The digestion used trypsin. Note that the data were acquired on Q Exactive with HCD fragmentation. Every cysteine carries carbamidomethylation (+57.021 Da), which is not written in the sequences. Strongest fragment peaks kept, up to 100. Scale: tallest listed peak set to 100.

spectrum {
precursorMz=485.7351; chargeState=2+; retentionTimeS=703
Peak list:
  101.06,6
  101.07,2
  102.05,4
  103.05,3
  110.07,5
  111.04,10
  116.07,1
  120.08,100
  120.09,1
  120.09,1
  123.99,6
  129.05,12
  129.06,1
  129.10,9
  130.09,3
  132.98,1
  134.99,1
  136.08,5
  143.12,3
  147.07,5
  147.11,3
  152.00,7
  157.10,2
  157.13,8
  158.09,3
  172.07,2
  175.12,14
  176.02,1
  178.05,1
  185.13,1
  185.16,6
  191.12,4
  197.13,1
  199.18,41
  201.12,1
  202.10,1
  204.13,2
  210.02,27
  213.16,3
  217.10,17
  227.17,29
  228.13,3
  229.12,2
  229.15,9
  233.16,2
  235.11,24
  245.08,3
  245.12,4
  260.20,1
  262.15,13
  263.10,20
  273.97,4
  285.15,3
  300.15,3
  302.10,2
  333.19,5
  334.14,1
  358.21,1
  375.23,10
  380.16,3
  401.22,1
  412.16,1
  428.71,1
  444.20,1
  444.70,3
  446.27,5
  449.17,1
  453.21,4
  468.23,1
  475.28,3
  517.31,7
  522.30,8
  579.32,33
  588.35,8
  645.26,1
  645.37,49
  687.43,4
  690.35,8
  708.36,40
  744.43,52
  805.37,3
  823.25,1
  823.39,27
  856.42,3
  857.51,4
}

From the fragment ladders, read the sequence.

Taking the precursor at m/z 485.7351 with its charge of 2+, we get a neutral mass of 969.456 Da.

y ladder (C-terminus first), start = water + proton (19.018):
y1 175.12: +156.10 = R
y2 262.15: +87.03 = S
y3 375.23: +113.08 = L/I
y4 522.30: +147.07 = F
y5 579.32: +57.02 = G
y6 708.36: +129.04 = a gap consistent with E
y7 823.39: +115.03 = D
From the last y ion up to MH+: 147.07 = F

For the b series, read from the N-terminus and start from a proton (1.007):
b2 263.10: +262.09 = a mass that would fit D + F, or M + M
b(n) 449.17: +186.07 = a mass that would fit W, or A + D, or E + G

Partial sequence: FD{129.04}GFLSR. Leu and Ile weigh the same, so both are written L.

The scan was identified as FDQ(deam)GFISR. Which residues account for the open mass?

129.04: Q(deam), 129.043 by calculation
Its calculated mass is 969.456 Da, and the precursor gives 969.456.

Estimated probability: 99%
Peak assignments: {"175.12": "y1", "262.15": "y2", "375.23": "y3", "522.30": "y4", "579.32": "y5", "708.36": "y6", "823.39": "y7", "263.10": "b2", "449.17": "b4", "158.09": "y1-NH3", "245.12": "y2-NH3", "358.21": "y3-NH3", "690.35": "y6-H2O", "235.11": "a2", "201.12": "IS internal", "245.08": "DQ(deam) internal", "302.10": "DQ(deam)G internal", "334.14": "Q(deam)GF internal", "120.08": "immonium F"}